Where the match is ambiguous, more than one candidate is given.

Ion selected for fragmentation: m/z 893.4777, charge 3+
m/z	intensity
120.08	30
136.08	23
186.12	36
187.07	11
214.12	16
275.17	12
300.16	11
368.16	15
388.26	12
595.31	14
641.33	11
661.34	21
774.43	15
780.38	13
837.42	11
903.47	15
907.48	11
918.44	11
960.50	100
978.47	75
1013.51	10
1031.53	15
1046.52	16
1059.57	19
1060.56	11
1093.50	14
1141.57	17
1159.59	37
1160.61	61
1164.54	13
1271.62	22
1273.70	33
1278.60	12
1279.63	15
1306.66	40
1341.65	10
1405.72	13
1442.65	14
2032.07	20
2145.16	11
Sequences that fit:
1) EQQIPHGQIQFVITVGEESGLIGAK: 99%
Modified residues: none
Calculated mass: 2677.4075 Da
Precursor error: +1.4 ppm
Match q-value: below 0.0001
Observed mass: 2677.411 Da
Residues the ladder does not order: E1-Q8, E18-L21, G23-K25
Annotated peaks: y10 960.50, y12 1160.61, b11 1306.66, b10 1159.59, y13 1273.70, imm F 120.08, internal-PHGQIQ 661.34, y11 1059.57, b10-H2O 1141.57, y8 774.43, b3-H2O 368.16, b9 1031.53, y9 903.47, b12 1405.72, y3 275.17, y4 388.26, b8 918.44, internal-GE 187.07, b9-H2O 1013.51

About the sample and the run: Sample species: Staphylococcus aureus. The digestion used trypsin. Spectra from Orbitrap Fusion Lumos.